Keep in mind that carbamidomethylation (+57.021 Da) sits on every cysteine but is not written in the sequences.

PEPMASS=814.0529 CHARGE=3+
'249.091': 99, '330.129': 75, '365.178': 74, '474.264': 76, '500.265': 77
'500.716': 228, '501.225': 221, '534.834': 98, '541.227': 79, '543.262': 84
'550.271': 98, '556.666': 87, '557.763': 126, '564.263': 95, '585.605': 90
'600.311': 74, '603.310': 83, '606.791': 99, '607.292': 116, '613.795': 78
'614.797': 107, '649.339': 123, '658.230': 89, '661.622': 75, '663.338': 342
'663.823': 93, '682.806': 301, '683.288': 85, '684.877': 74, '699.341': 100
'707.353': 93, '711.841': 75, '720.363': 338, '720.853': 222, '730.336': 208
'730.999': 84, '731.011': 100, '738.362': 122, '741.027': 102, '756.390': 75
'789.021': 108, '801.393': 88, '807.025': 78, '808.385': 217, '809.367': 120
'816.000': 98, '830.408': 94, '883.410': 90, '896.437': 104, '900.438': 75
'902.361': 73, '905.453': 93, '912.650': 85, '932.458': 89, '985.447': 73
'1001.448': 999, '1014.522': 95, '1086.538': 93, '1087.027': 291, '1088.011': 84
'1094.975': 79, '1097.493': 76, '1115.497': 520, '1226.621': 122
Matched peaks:
  474.264 y4
  603.310 y5 +E
  1001.448 y9
  501.225 y9²⁺
  1115.497 y10 +N
  500.716 b9²⁺
  1226.621 b11 +LL
  613.795 b11²⁺
  663.338 b12²⁺ +V
  720.363 b13²⁺ +N
  1097.493 y10-H2O
  711.841 b13-NH3²⁺
  808.385 prec-NH3³⁺
  330.129 int. AEE
Ranking:
  VGDGNFHCILLVNPDDAEELGR | 85%
Modified residues: only the fixed ones; Intensity explained: 40%; Bonds covered: 6 of 21; Organism: Homo sapiens; Precursor neutral mass: 2439.137 Da; Peptide ends: one end was not made by the enzyme; Stretches of unproven order: V1-I9, P14-A17, E19-R22

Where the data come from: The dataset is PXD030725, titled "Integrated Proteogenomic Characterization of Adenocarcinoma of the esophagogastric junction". This sample is of Homo sapiens origin. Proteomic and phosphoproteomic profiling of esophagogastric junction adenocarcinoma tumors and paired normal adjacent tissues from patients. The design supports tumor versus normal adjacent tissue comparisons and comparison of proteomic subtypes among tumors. Sample details: material: esophagogastric junction tissue. Cleaved with trypsin. Which instrument? autoflex.